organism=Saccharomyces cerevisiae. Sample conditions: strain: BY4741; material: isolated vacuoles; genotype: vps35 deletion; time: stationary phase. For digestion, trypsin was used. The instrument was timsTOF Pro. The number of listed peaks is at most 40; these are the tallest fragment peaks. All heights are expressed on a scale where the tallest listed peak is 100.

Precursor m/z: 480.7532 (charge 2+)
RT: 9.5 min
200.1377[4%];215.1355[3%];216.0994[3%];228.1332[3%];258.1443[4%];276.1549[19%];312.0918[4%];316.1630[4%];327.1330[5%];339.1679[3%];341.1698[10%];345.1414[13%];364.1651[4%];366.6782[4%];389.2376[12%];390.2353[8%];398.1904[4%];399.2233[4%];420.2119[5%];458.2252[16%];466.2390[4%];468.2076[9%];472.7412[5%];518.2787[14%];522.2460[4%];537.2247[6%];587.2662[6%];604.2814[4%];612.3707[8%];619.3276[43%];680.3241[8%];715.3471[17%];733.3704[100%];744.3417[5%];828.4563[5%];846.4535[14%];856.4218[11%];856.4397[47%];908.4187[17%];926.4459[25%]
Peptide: NLNTEIEK
Match confidence: 0.99
PTMs: none; Chemical formula: C40H69N11O16; Calculated monoisotopic mass: 959.4924 Da; Backbone bonds with an ion: 6 of 7; Source protein: Heterogeneous nuclear rnp K-like protein 2 (HEK2, P38199)
Fragment assignments:
- a2, 200.1377
- b2, 228.1332
- y2-H2O, 258.1443
- y2, 276.1549
- NTE internal, 345.1414
- y3, 389.2376
- LNTE internal, 458.2252
- y4, 518.2787
- y5, 619.3276
- y6, 733.3704
- y7, 846.4535